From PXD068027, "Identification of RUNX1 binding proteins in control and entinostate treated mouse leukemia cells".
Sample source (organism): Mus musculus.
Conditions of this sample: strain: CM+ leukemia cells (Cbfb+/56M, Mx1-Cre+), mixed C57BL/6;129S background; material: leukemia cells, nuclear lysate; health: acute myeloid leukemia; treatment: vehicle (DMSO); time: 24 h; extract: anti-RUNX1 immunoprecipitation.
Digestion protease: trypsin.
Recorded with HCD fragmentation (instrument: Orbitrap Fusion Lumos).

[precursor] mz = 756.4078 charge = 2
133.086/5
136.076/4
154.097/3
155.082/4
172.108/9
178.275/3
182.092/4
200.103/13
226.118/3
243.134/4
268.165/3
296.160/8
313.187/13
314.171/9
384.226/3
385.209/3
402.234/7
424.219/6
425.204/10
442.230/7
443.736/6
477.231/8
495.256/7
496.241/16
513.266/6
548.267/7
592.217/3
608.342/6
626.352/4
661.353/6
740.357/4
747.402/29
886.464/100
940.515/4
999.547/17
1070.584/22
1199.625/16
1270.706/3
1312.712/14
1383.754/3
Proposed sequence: QALEALPQLASGADK
Est. probability: 0.99
Modified residues: none
Error: +1.3 ppm
Share of listed intensity explained: 89%
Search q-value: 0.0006
Assigned peaks: 172.108 [a2], 182.092 [b2-H2O], 200.103 [b2], 226.118 [PQ internal], 243.134 [LE internal], 296.160 [b3-NH3], 313.187 [b3], 314.171 [ALE internal], 385.209 [ALEA internal], 424.219 [b4-H2O], 425.204 [b4-NH3], 442.230 [b4], 443.736 [y9²⁺], 477.231 [y5], 495.256 [b5-H2O], 496.241 [b5-NH3], 513.266 [b5], 548.267 [y6], 608.342 [b6-H2O], 626.352 [b6], 661.353 [y7], 747.402 [parent-H2O²⁺], 886.464 [y9], 999.547 [y10], 1070.584 [y11], 1199.625 [y12], 1312.712 [y13], 1383.754 [y14]